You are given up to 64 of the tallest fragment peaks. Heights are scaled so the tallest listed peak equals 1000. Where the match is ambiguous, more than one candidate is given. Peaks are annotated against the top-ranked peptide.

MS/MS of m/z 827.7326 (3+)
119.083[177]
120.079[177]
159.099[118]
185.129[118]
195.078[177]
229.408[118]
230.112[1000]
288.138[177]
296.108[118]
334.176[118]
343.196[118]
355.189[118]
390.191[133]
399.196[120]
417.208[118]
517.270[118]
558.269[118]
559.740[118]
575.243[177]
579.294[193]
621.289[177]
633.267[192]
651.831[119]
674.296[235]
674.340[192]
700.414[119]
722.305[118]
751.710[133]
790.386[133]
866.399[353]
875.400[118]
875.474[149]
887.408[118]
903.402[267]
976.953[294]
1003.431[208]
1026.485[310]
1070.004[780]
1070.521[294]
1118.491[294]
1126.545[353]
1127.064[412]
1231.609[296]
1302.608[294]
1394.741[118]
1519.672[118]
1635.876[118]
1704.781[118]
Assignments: [(579.29, "y5+"), (866.40, "y8+ +GTE"), (1118.49, "y10+ +DH"), (559.74, "y10++"), (1302.61, "y12+ +AI"), (1704.78, "y15+ +WTD"), (903.40, "y16++ +T"), (976.95, "y17++ +F"), (1026.49, "y18++ +V"), (1070.00, "y19++ +S"), (1126.55, "y20++ +I"), (230.11, "b2+ +TQ"), (343.20, "b3+ +I"), (887.41, "b16++"), (185.13, "AI internal"), (334.18, "SVF internal"), (120.08, "imm F")]
Possible sequences: {"TQISVFTWTDAIDHGTEMTATR": "99%"}
Mods: none
Elemental formula: C107H165N29O37S
Monoisotopic mass: 2480.1642 Da
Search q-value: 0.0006
Protein match: Probable dimethyl sulfoxide reductase chain YnfF (ynfF, P77783)
Residues: 430-451
Observed mass: 2480.176 Da
Residues whose order the peaks leave open: T1-Q2, W8-D10, A11-I12, D13-H14, G15-T16, M18-R22

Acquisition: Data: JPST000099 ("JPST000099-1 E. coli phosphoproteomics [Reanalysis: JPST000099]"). Sample: Escherichia coli. Bacterial proteins digested, phosphopeptides enriched with an optimised protocol, analysed by LC-MS/MS on a TripleTOF 5600. Recorded for this sample: extract: phosphopeptide enrichment. Enzyme: trypsin. Spectra from TripleTOF 5600.